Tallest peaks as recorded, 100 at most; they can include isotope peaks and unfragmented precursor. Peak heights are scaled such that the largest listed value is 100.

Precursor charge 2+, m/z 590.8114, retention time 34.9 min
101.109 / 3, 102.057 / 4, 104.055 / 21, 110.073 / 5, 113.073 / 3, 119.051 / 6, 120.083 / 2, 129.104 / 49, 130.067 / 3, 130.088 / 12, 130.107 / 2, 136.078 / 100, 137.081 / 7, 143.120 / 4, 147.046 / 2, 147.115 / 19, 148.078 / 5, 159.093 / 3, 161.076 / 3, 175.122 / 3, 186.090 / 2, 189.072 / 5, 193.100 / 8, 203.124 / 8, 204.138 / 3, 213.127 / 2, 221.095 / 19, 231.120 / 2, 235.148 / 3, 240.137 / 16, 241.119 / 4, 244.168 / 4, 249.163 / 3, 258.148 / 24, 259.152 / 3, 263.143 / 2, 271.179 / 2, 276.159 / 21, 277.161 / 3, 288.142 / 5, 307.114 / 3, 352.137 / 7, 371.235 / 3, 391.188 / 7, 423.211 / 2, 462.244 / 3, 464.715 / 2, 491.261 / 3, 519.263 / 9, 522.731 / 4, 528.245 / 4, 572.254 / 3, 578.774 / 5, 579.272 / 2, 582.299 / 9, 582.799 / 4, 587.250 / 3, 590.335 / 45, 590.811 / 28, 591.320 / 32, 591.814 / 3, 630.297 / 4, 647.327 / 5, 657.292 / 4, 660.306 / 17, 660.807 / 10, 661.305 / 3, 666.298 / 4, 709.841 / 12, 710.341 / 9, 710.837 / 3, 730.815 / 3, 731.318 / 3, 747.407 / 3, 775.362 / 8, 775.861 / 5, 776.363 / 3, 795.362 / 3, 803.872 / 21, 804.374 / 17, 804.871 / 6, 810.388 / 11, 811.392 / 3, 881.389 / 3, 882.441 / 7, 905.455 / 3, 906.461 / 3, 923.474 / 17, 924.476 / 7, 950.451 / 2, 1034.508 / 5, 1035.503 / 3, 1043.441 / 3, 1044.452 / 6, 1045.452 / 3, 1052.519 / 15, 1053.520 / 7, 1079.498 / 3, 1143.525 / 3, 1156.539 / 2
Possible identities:
  KELYQGWEK (99%)
Theoretical neutral mass: 1179.5924 Da
Precursor mass error: +13.4 ppm
Intensity explained: 50%
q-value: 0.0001
Protein match: Glycerol kinase (glpK, A0AAW8RBP6)
Protein positions: 480-488
Taxon: Carnobacterium divergens
Neutral mass: 1179.608 Da
Order taken from the database: none
What each peak is: 147.12 (y1) | 276.16 (y2) | 462.24 (y3) | 519.26 (y4) | 647.33 (y5) | 810.39 (y6) | 923.47 (y7) | 1052.52 (y8) | 258.15 (b2) | 371.24 (b3) | 905.46 (b7) | 1034.51 (b8) | 129.10 (y1-H2O) | 130.09 (y1-NH3) | 630.30 (y5-NH3) | 240.14 (b2-H2O) | 241.12 (b2-NH3) | 101.11 (a1) | 582.30 (prec-NH3 2+) | 590.81 (prec 2+) | 186.09 (internal-QG) | 249.16 (internal-LY-CO) | 277.16 (internal-LY) | 102.06 (E immonium) | 136.08 (Y immonium) | 159.09 (W immonium) | 130.11 (y1-H2O isotope) | 137.08 (Y immonium isotope) | 259.15 (b2 isotope) | 582.80 (prec-NH3 2+ isotope) | 811.39 (y6 isotope) | 906.46 (b7 isotope) | 924.48 (y7 isotope) | 1035.50 (b8 isotope) | 1053.52 (y8 isotope)
Likely interfering peptide: YGMVYIDRDEHDEK, charge 3, m/z 590.61; its peaks: 221.10 (b2) | 352.14 (b3) | 391.19 (y3) | 528.25 (y4) | 657.29 (y5) | 1156.54 (y9)

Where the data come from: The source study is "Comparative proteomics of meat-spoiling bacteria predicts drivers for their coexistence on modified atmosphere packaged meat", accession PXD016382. Conditions of this sample: material: bacterial cells; medium: meat simulation medium; time: exponential growth phase. Cleavage enzyme: trypsin. Spectra were acquired by HCD fragmentation; the instrument was Q Exactive HF-X.